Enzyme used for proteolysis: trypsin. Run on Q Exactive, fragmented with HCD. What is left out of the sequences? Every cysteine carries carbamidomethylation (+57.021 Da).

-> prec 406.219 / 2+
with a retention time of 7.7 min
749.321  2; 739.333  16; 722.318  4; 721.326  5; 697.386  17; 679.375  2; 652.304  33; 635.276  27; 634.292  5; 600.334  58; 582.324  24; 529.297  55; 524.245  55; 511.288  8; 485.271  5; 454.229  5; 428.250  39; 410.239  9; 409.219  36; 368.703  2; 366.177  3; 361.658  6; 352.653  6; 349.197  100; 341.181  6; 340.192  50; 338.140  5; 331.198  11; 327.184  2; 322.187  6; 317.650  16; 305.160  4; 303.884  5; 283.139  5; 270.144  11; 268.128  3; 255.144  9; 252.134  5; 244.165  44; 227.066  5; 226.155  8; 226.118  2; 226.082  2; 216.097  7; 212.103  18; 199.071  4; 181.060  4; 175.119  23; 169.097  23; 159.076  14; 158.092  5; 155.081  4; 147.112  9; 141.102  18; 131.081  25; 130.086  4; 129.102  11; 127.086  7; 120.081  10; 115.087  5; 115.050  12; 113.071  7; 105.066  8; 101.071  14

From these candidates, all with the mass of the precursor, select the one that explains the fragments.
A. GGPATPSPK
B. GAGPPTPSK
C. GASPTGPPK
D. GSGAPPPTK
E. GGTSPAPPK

(A)

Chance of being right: 0.99
Identified fragments: [(115.050, "b2"), (127.086, "GP-CO internal"), (129.102, "y1-H2O"), (130.086, "y1-NH3"), (141.102, "PA-CO internal"), (147.112, "y1"), (155.081, "GP internal"), (169.097, "PA internal"), (212.103, "b3"), (226.118, "GPA internal"), (226.155, "y2-H2O"), (244.165, "y2"), (252.134, "PAT-H2O internal"), (255.144, "a4"), (270.144, "PAT internal"), (283.139, "b4"), (331.198, "y3"), (340.192, "y7-H2O 2+"), (349.197, "y7 2+"), (366.177, "b5-H2O"), (368.703, "y8-H2O 2+"), (410.239, "y4-H2O"), (428.250, "y4"), (454.229, "PATPS internal"), (511.288, "y5-H2O"), (529.297, "y5"), (582.324, "y6-H2O"), (600.334, "y6"), (679.375, "y7-H2O"), (697.386, "y7")]